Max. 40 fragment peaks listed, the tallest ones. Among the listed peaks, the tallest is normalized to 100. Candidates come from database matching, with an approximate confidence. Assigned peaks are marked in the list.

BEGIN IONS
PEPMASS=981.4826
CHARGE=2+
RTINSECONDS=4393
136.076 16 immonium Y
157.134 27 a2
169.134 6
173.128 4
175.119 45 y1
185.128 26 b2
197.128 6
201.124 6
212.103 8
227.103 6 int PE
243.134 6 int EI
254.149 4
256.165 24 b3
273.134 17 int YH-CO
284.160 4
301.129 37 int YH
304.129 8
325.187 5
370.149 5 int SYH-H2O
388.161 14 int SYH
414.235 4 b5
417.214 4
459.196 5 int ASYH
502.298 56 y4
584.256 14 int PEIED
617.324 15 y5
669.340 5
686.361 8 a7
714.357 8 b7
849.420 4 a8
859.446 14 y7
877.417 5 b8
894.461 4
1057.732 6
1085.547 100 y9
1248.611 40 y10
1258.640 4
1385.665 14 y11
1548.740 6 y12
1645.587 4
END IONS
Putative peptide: AIAASYHYPEIEDLVDR (prob. 0.99)
Elemental formula: C88H132N22O29
Precursor error: -1.2 ppm
Bonds covered: 10 of 16
Protein match: Large ribosomal subunit protein uL10 (RPP0, P05317)
Residues: 250-266
Protein's organism: Saccharomyces cerevisiae
Neutral mass: 1960.951 Da
Stretches of unproven order: A1-I2, A4-S5, P9-E10, I11-E12, L14-D16

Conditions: Taxonomy: Saccharomyces cerevisiae. Sample details: medium: YPD. Protease for the digest: trypsin. The measurements were made on Q Exactive HF.